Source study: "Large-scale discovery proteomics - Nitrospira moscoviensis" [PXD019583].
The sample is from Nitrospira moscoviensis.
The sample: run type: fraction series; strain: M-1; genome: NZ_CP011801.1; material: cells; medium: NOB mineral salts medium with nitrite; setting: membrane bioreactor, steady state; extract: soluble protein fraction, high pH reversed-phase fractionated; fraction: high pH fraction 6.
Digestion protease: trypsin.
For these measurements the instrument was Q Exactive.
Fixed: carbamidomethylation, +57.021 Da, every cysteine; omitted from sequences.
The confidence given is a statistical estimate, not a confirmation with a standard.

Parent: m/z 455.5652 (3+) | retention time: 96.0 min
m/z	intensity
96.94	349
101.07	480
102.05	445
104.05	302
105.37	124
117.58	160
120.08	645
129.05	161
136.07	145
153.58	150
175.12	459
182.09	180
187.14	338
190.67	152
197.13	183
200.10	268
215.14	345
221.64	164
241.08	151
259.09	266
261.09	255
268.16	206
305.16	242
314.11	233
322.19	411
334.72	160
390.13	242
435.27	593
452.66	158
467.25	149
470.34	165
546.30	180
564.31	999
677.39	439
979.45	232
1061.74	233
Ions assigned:
- 175.12: y1 +R
- 322.19: y2 +F
- 435.27: y3 +L
- 564.31: y4 +E
- 677.39: y5 +L
- 200.10: b2 +QA
- 305.16: y2-17
- 546.30: y4-18
- 182.09: b2-18
- 314.11: b3-17
- 101.07: a1
- 259.09: int. EE
- 261.09: int. ME
- 390.13: int. MEE
- 102.05: imm E
- 104.05: imm M
- 120.08: imm F
Proposed peptide: QAMEEVLELFR
Estimated confidence: confident, 99%
Cleavages seen: 6 of 10; From protein: Putative dCTP deaminase (NITMOv2_3786, A0A0K2GHR9); Location: 239-249; Taxon: Nitrospira moscoviensis; Neutral mass: 1363.674 Da; Order not shown by the fragments: Q1-A2, M3-V6